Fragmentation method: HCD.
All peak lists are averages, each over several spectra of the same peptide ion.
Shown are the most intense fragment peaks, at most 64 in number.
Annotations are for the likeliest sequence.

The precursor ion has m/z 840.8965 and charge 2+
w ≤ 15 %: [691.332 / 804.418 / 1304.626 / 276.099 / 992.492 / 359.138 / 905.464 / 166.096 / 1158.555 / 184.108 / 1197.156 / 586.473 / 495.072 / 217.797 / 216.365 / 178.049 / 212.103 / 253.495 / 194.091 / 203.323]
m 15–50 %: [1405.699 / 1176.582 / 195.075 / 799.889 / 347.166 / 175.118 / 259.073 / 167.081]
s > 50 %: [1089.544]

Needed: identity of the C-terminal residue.
Arginine, i.e. R.

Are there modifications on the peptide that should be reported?
Yes, specifically oxidation on M2.

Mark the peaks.
175.118 [y_1]; 212.103 [b_2-64]; 259.073 [b_2-17]; 276.099 [b_2]; 347.166 [y_3]; 359.138 [b_3-18]; 691.332 [y_7]; 804.418 [y_8]; 905.464 [y_9]; 992.492 [y_10]; 1089.544 [y_11]; 1158.555 [y_12-18]; 1176.582 [y_12]; 1304.626 [y_13]; 1405.699 [y_14]

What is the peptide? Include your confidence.
QM[Oxidation]TQSPSTLSASVGDR [0.99]

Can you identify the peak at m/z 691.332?
The peak at m/z 691.332 comes from y_7, that is, the last 7 residues (SASVGDR), charge 1+.

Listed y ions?
y1, y3, y7, y8, y9, y10, y11, y12, y13 and y14.